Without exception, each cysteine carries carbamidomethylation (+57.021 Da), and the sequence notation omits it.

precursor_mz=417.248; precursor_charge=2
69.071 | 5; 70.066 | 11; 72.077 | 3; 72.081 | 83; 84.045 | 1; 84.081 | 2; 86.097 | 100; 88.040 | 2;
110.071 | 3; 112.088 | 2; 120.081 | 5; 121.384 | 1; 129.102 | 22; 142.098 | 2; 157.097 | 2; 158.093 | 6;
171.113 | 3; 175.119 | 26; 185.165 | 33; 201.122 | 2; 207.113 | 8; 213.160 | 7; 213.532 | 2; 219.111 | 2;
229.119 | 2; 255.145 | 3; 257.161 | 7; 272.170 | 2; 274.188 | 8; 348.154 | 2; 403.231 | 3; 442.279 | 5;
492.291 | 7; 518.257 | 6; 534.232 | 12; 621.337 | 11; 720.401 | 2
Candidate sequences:
1. IVEFAVR (prob. 98%)
Mods: none; Chemical formula: C39H64N10O10; Calculated mass: 832.4807 Da; Intensity explained: 77%; Cleavages seen: 5 of 6; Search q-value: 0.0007; Measured neutral mass: 832.481 Da; Residues whose order the peaks leave open: F4-A5
Peak identities: 72.081 imm. V | 84.045 imm. E-H2O | 86.097 imm. L/I | 112.088 imm. R-NH3 | 120.081 imm. F | 158.093 y1-NH3 | 171.113 internal AV | 175.119 y1 | 185.165 a2 | 201.122 internal VE-CO | 213.160 b2 | 219.111 internal FA | 229.119 internal VE | 257.161 y2-NH3 | 274.188 y2 | 348.154 internal EFA | 492.291 y4 | 621.337 y5 | 720.401 y6

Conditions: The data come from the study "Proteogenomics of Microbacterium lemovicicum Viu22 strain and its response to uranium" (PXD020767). The biological source of the sample is Microbacterium sp. LEw-1055. Shotgun proteomics of the bacterium Microbacterium lemovicicum Viu22 exposed to 10 µM uranyl nitrate versus an untreated control, sampled at 30 min, 4 h and 24 h. Proteins were identified against a database derived from the strain's complete genome. Recorded for this sample: strain: Viu22. The proteins had been digested by trypsin. These spectra were measured on Q Exactive HF.